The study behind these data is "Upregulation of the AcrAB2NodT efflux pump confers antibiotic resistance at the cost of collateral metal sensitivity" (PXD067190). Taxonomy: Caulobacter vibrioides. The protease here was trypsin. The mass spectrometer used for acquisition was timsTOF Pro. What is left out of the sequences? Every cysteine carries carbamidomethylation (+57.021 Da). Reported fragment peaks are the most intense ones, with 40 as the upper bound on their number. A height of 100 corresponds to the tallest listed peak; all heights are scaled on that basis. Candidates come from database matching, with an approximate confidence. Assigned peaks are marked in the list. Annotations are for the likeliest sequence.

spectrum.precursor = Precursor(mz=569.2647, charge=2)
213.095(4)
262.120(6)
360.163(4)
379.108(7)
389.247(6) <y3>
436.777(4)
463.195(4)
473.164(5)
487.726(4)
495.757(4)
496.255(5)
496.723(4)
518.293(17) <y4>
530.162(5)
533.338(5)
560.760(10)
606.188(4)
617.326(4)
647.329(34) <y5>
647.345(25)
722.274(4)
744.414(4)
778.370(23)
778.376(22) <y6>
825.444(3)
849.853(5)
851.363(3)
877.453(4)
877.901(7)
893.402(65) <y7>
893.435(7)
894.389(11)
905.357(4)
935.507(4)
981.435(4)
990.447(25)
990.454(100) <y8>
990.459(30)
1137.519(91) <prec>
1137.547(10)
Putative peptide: FPDMEETLR [99%]
Modifications: none | Formula: C49H76N12O17S | Theoretical neutral mass: 1136.5172 Da | Mass error: -2.1 ppm | Cleavages seen: 6 of 8 | Source protein: Thiazole synthase (thiG, Q9A746) | Protein positions: 123-131 | Precursor neutral mass: 1136.515 Da | Termini: one end was not made by the enzyme | Residues whose order the peaks leave open: T7-R9